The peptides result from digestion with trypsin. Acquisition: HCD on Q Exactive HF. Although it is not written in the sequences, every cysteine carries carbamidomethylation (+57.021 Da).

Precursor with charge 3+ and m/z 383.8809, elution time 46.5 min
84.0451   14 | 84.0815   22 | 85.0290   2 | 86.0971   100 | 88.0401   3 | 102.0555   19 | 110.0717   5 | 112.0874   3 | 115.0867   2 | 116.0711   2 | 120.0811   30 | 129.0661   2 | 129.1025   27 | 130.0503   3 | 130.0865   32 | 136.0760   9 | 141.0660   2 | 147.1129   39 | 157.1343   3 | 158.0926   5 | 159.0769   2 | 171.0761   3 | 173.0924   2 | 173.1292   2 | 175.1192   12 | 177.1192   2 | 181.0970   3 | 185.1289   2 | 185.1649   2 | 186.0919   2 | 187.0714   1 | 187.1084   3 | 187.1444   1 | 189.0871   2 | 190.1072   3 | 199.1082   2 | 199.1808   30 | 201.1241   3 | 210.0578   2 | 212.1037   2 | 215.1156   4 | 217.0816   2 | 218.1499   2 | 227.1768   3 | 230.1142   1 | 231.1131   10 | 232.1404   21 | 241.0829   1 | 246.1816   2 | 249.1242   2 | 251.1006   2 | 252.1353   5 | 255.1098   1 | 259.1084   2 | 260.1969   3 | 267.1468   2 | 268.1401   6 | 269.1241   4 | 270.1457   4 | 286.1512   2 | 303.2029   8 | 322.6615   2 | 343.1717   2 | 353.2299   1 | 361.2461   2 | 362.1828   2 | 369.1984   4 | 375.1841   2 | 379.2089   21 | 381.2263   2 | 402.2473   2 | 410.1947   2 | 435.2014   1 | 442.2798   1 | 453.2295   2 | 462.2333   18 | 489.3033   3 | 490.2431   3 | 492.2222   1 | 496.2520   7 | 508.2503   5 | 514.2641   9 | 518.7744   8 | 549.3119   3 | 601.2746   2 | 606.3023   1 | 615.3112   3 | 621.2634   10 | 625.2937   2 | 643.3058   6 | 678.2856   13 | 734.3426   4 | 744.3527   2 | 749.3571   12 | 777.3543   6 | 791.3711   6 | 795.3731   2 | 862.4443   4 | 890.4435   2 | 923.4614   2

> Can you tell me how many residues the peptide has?
Residue count: 10.

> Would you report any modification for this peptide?
Negative.

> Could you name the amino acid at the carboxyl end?
The residue is lysine (K).

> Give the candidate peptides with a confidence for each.
  LIADRYDGVK - 98%

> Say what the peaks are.
84.0815 (imm K-NH3) | 86.0971 (imm L/I) | 88.0401 (imm D) | 112.0874 (imm R-NH3) | 129.1025 (y1-H2O) | 130.0865 (y1-NH3) | 136.0760 (imm Y) | 147.1129 (y1) | 199.1808 (a2) | 227.1768 (b2) | 246.1816 (y2) | 303.2029 (y3) | 343.1717 (int(ADR)) | 369.1984 (y6²⁺) | 435.2014 (int(DRY)) | 453.2295 (y8-H2O²⁺) | 462.2333 (y8²⁺) | 492.2222 (int(RYDG)) | 518.7744 (y9²⁺) | 923.4614 (y8)
Further peaks fit a co-eluting peptide: ERIDEEFGR [z=3] - 175.1192 (y1) | 232.1404 (y2) | 286.1512 (b2) | 379.2089 (y3) | 508.2503 (y4) | 514.2641 (b4) | 643.3058 (b5)